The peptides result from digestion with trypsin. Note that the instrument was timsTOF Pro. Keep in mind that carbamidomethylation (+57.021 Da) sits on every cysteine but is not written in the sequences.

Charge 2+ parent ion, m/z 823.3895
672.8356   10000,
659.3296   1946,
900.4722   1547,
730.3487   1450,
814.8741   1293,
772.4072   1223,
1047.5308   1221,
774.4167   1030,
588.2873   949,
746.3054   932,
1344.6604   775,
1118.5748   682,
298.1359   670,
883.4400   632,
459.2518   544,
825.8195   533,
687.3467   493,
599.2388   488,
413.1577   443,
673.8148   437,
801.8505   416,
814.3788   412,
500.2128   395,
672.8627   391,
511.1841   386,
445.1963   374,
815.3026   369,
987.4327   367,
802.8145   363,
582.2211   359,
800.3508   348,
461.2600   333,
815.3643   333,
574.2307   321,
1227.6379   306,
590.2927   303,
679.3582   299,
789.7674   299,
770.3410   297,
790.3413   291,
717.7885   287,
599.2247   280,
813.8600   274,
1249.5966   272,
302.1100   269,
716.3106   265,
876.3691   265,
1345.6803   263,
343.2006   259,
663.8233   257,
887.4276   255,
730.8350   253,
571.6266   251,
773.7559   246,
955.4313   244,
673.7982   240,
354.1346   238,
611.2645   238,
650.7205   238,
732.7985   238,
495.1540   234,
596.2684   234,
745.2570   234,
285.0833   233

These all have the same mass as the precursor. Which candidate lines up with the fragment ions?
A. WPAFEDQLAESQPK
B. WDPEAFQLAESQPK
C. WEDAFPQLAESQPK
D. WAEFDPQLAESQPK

The answer is B, WDPEAFQLAESQPK. Matching b and y ions: 7 for A, 13 for B, 7 for C and 7 for D.

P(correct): 99%
Ions assigned: 459.2518 (y4+), 588.2873 (y5+), 659.3296 (y6+), 772.4072 (y7+), 900.4722 (y8+), 1047.5308 (y9+), 1118.5748 (y10+), 1344.6604 (y12+), 672.8356 (y12++), 730.3487 (y13++), 302.1100 (b2+), 599.2388 (b5+), 746.3054 (b6+), 987.4327 (b8+), 883.4400 (y8-NH3+), 663.8233 (y12-H2O++), 814.3788 (precursor-H2O++), 814.8741 (precursor-NH3++), 298.1359 (internal PEA)